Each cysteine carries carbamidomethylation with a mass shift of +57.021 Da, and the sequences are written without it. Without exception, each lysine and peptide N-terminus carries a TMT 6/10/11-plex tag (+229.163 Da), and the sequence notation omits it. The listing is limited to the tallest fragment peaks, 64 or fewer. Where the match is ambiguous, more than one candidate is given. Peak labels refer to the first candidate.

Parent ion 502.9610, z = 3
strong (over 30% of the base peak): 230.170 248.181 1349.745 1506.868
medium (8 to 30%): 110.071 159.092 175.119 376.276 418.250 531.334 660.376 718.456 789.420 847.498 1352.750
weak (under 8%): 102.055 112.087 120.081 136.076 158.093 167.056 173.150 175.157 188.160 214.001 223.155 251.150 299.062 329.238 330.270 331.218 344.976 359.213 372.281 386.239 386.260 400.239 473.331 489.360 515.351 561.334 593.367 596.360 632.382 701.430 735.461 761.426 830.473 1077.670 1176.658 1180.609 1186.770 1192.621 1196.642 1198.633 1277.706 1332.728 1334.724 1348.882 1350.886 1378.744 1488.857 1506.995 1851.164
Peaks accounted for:
175.119,y1 +R
718.456,y3 +WK
847.498,y4 +E
1176.658,y7 +SLE
331.218,b1 +T
418.250,b2 +S
531.334,b3 +L
660.376,b4 +E
789.420,b5 +E
158.093,y1-NH3
515.351,y2-NH3
701.430,y3-NH3
830.473,y4-NH3
400.239,b2-H2O
632.382,a4
761.426,a5
1506.868,parent
102.055,immonium E
112.087,immonium R-NH3
159.092,immonium W
230.170,cleaved tag
Sequence: TSLEEWKR
Confidence: confident, 99%
PTMs: only the fixed ones
From protein: TRPM8 channel-associated factor 2 (TCAF2, A6NFQ2)
Position in protein: 645-652
Taxon: Homo sapiens
Measured neutral mass: 1505.861 Da
Residues whose order the peaks leave open: W6-K7

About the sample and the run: The material is from Homo sapiens. Experimental condition: material: esophageal biopsy; multiplexed: Barrett's esophagus, paired adjacent normal and non-Barrett's control biopsies. Peptides were produced with trypsin as the protease. Measured on Q Exactive HF-X. Charge deconvolution was applied to those fragments whose charge was readable.